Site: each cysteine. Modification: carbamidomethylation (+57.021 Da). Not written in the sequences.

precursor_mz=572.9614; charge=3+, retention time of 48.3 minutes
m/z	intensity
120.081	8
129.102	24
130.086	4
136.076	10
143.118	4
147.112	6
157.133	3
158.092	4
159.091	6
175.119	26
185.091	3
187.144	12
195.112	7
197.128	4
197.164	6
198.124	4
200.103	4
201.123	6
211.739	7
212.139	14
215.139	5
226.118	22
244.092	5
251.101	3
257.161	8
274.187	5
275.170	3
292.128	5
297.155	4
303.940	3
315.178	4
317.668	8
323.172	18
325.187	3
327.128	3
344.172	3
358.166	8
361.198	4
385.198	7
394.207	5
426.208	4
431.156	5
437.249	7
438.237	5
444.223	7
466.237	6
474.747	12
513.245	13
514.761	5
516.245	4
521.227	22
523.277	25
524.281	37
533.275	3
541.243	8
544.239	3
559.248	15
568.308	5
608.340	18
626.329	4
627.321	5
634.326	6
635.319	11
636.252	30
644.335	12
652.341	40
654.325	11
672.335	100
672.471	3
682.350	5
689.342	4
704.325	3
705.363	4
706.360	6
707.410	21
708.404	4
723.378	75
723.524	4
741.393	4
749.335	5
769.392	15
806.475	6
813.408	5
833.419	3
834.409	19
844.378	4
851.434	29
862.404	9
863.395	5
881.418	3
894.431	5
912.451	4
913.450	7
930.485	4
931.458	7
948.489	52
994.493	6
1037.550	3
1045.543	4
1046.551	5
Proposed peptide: KWEDLPPQAQSYVR, very strong
Elemental formula: C78H117N21O23 | Calculated monoisotopic mass: 1715.8631 Da | Precursor mass error: -0.4 ppm | Source protein: Adenylosuccinate synthetase isozyme 1 (Adss1, P28650) | Location: 418-431 | Protein's organism: Mus musculus | Precursor neutral mass: 1715.862 Da
Marked peaks: {"175.119": "y1+", "274.187": "y2+", "437.249": "y3+", "524.281": "y4+", "652.341": "y5+", "723.378": "y6+", "851.434": "y7+", "948.489": "y8+", "474.747": "y8++", "1045.543": "y9+", "523.277": "y9++", "315.178": "b2+", "158.092": "b2++", "444.223": "b3+", "559.248": "b4+", "672.335": "b5+", "769.392": "b6+", "385.198": "b6++", "994.493": "b8+", "533.275": "b9++", "257.161": "y2-NH3+", "634.326": "y5-H2O+", "635.319": "y5-NH3+", "317.668": "y5-H2O++", "705.363": "y6-H2O+", "706.360": "y6-NH3+", "833.419": "y7-H2O+", "834.409": "y7-NH3+", "930.485": "y8-H2O+", "931.458": "y8-NH3+", "466.237": "y8-NH3++", "514.761": "y9-NH3++", "426.208": "b3-H2O+", "541.243": "b4-H2O+", "654.325": "b5-H2O+", "644.335": "a5+", "741.393": "a6+", "195.112": "int PP", "198.124": "int PQ-CO", "200.103": "int QA", "226.118": "int PQ", "251.101": "int SY", "297.155": "int PQA", "323.172": "int PPQ", "394.207": "int PPQA", "431.156": "int WED", "544.239": "int WEDL", "136.076": "immonium Y", "159.091": "immonium W", "1046.551": "y9+ isotope"}
Probable second peptide in the scan: NKDPLNETVVGLYQK, charge 3, m/z 573.31; its peaks: y1+ 147.112, y2+ 275.170, y3+ 438.237, b5+ 568.308, y5+ 608.340, b6+ 682.350, y6+ 707.410, y7+ 806.475

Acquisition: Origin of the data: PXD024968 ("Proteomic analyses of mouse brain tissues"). Source species: Mus musculus. The peptides come from proteins digested with trypsin. Spectra were recorded on Q Exactive HF using HCD fragmentation.